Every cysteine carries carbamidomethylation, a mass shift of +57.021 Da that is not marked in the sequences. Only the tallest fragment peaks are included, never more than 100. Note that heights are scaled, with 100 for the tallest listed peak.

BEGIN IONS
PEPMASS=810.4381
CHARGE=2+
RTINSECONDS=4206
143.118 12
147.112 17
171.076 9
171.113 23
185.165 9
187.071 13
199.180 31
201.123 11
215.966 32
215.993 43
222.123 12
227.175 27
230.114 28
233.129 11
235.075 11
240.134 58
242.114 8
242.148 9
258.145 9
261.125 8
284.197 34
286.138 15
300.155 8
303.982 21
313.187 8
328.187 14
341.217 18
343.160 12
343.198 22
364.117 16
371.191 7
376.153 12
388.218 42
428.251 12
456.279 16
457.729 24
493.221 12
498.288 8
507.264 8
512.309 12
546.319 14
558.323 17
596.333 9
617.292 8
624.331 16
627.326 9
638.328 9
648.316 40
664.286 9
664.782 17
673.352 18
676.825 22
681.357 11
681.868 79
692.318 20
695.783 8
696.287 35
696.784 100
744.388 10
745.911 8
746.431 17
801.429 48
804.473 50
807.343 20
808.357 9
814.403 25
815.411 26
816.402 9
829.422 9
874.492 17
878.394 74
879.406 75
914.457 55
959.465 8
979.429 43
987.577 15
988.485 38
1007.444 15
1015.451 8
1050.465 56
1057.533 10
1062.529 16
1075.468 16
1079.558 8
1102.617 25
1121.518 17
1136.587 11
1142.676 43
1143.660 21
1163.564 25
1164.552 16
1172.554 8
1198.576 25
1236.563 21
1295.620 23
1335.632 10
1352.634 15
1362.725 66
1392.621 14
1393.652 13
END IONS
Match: EKPYDLQSLQSALK
Est. probability: 0.99
Not ruled out: none found
PTMs: none
Molecular formula: C72H118N18O24
Calculated monoisotopic mass: 1618.8566 Da
Mass error: +3.1 ppm
Explained intensity: 19%
Cleavages seen: 8 of 13
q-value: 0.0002
Organism: Bos taurus
Observed mass: 1618.862 Da
Order taken from the database: P3-Y4, S8-L9, Q10-L13
What each peak is: 147.112 is y1 | 240.134 is b2-H2O | 258.145 is b2 | 546.319 is y5 | 624.331 is y11-H2O 2+ | 673.352 is y12-NH3 2+ | 681.868 is y12 2+ | 745.911 is y13 2+ | 746.431 is y7 | 801.429 is precursor-H2O 2+ | 874.492 is y8 | 987.577 is y9 | 1057.533 is b9-NH3 | 1102.617 is y10 | 1362.725 is y12

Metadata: This one is from Bos taurus. Conditions of this sample: material: hypothalamic arcuate nucleus. The digest was prepared with trypsin. MS/MS on Q Exactive HF, fragmentation by HCD.